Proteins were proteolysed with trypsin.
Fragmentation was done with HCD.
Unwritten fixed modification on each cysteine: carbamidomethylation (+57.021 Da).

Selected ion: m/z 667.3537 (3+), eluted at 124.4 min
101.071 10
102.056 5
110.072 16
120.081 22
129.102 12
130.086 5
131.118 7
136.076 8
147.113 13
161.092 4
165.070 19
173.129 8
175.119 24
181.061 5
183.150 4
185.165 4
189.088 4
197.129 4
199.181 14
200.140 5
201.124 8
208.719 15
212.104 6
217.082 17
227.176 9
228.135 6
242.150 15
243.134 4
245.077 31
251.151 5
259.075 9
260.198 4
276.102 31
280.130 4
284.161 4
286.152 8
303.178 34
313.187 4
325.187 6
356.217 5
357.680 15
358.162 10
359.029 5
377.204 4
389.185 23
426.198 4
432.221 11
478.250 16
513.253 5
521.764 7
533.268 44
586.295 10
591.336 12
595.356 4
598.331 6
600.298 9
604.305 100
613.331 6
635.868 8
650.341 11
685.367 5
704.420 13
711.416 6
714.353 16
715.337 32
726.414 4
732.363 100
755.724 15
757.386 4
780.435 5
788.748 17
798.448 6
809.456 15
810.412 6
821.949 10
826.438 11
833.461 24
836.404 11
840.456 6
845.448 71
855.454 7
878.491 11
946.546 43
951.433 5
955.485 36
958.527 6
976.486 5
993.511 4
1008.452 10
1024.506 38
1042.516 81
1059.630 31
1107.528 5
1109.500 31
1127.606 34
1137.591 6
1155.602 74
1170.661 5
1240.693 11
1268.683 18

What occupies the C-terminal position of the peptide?
Arginine (R).

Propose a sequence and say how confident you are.
DEIVRLNDSILQATEQR (99%)

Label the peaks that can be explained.
604.305 = y5 | 732.363 = y6 | 1042.516 = b9 | 1155.602 = b10 | 845.448 = y7 | 533.268 = y4 | 1024.506 = b9-H2O | 955.485 = b8 | 1127.606 = a10 | 303.178 = y2 | 715.337 = y6-NH3 | 245.077 = b2 | 175.119 = y1 | 1268.683 = b11 | 217.082 = a2 | 478.250 = b8 2+ | 714.353 = y6-H2O | 242.150 = int(LQ) | 357.680 = y6-H2O 2+ | 199.181 = int(IL-CO) | 432.221 = y3 | 878.491 = y15 2+ | 1240.693 = a11 | 101.071 = Q immonium | 821.949 = y14 2+ | 586.295 = y5-H2O | 358.162 = b3 | 227.176 = int(IL) | 201.124 = int(SI) | 286.152 = y2-NH3 | 173.129 = int(SI-CO) | 521.764 = b9 2+ | 958.527 = y8 | 228.135 = int(LN) | 840.456 = b7 | 1137.591 = b10-H2O | 613.331 = b5 | 200.140 = int(LN-CO) | 102.056 = E immonium | 513.253 = b9-NH3 2+ | 726.414 = b6 | 243.134 = int(EI) | 313.187 = int(LQA)
Probable second peptide in the scan: M[Oxidation]QLLEIITTEK (2+), giving 147.113 = y1 | 276.102 = b2 | 377.204 = y3 | 389.185 = b3 | 591.336 = y5 | 704.420 = y6 | 833.461 = y7 | 946.546 = y8 | 1059.630 = y9